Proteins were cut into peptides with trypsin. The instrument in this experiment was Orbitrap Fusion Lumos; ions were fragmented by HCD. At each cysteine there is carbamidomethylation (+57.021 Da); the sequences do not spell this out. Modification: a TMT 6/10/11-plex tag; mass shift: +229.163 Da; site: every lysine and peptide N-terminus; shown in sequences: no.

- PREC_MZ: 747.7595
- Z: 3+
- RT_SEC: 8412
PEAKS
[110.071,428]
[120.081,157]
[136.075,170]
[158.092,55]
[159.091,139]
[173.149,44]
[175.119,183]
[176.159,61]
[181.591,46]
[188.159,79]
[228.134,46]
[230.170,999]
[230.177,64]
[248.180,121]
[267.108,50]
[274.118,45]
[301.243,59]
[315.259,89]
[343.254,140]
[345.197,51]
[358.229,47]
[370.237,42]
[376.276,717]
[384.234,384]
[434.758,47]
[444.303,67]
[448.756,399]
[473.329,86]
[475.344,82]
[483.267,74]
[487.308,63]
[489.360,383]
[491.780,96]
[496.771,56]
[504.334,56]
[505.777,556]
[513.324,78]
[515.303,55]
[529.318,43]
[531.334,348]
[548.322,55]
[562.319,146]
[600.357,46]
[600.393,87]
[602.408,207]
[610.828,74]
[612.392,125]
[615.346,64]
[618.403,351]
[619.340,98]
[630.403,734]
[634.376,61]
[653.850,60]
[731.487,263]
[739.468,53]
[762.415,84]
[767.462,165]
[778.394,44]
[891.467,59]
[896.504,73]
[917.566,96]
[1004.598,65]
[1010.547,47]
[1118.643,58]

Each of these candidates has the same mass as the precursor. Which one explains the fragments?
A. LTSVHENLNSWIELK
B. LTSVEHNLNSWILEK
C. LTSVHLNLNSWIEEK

Answer: A
Matching b and y ions: 19 for A, 16 for B and 7 for C.

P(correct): 0.99
Peak identities:
* 376.276 = y1+ +K
* 489.360 = y2+ +L
* 618.403 = y3+ +E
* 731.487 = y4+ +I
* 917.566 = y5+ +W
* 1004.598 = y6+ +S
* 1118.643 = y7+ +N
* 343.254 = b1+ +L
* 444.303 = b2+ +T
* 531.334 = b3+ +S
* 630.403 = b4+ +V
* 767.462 = b5+ +H
* 384.234 = b5++
* 896.504 = b6+ +E
* 448.756 = b6++
* 1010.547 = b7+ +N
* 505.777 = b7++
* 562.319 = b8++ +L
* 619.340 = b9++ +N
* 600.393 = y3-H2O+
* 513.324 = b3-H2O+
* 612.392 = b4-H2O+
* 496.771 = b7-H2O++
* 610.828 = b9-NH3++
* 653.850 = b10-H2O++
* 315.259 = a1+
* 602.408 = a4+
* 739.468 = a5+
* 228.134 = int. NL
* 267.108 = int. HE
* 274.118 = int. SW
* 110.071 = immonium H
* 159.091 = immonium W
* 230.170 = intact tag